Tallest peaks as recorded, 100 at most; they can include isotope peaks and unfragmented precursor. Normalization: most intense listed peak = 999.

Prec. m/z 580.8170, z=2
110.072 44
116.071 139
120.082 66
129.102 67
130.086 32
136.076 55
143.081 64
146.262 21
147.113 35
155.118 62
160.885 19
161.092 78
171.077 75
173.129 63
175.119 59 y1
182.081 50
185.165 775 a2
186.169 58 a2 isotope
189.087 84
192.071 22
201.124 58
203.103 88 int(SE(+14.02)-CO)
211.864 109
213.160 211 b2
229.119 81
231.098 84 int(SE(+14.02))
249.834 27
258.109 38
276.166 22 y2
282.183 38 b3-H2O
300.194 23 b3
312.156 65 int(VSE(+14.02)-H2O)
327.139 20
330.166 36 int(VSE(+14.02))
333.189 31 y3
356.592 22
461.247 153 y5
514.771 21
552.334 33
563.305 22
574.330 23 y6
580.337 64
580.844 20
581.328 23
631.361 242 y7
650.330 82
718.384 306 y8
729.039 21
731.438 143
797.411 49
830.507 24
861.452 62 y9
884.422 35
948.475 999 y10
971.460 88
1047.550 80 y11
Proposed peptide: IVSE(+14.02)SGIGAGTR 90%
Modified residues: methylation on E4; Molecular formula: C48H85N15O18; Mass error: -0.2 ppm; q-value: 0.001; Protein's organism: Bacillus subtilis; Measured neutral mass: 1159.619 Da

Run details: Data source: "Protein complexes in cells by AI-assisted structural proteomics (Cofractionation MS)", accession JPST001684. The sample originates from Bacillus subtilis subsp. subtilis str. 168. Protease: trypsin. Instrument used: Q Exactive.